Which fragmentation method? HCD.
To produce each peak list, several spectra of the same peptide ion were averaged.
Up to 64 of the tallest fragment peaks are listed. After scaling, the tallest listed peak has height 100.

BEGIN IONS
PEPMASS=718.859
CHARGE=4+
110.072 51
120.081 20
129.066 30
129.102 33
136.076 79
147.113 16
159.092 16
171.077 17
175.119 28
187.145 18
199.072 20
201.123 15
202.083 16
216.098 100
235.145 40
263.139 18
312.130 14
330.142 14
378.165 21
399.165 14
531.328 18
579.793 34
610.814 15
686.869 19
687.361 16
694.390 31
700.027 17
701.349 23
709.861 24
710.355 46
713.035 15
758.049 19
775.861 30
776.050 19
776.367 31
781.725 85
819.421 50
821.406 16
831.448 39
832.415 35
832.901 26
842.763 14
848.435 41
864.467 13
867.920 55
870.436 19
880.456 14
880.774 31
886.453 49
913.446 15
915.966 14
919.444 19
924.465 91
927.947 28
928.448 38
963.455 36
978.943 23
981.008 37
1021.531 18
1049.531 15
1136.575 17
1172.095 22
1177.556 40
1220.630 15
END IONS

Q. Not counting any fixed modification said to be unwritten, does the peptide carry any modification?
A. Yes, report oxidation to kynurenine on W18.

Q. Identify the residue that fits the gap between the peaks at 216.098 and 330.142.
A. Gap: 114.044 | Match: asparagine (N) | Residue mass: 114.043

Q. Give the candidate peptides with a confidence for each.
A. TNNSIASSHILALNYDHW[+3.9949]HYSVVAR
ID confidence: almost certain
Alternative assignments: none

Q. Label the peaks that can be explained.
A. [(110.072, "imm. H"), (136.076, "imm. Y"), (159.092, "imm. W"), (175.119, "y1+"), (199.072, "b2-NH3+"), (201.123, "int SI"), (202.083, "int NS"), (216.098, "b2+"), (312.130, "b3-H2O+"), (330.142, "b3+"), (399.165, "b4-H2O+"), (531.328, "y5+"), (579.793, "y9++"), (694.390, "y6+"), (700.027, "y17+++"), (758.049, "y19+++"), (775.861, "y12++"), (776.367, "y12++ M+1"), (781.725, "y20+++"), (819.421, "y21+++"), (831.448, "y7+"), (832.415, "y13++"), (848.435, "y22+++"), (867.920, "y14++"), (886.453, "y23+++"), (924.465, "y15++"), (981.008, "y16++"), (1021.531, "y8+"), (1049.531, "y17++"), (1136.575, "y19++"), (1172.095, "y20++")]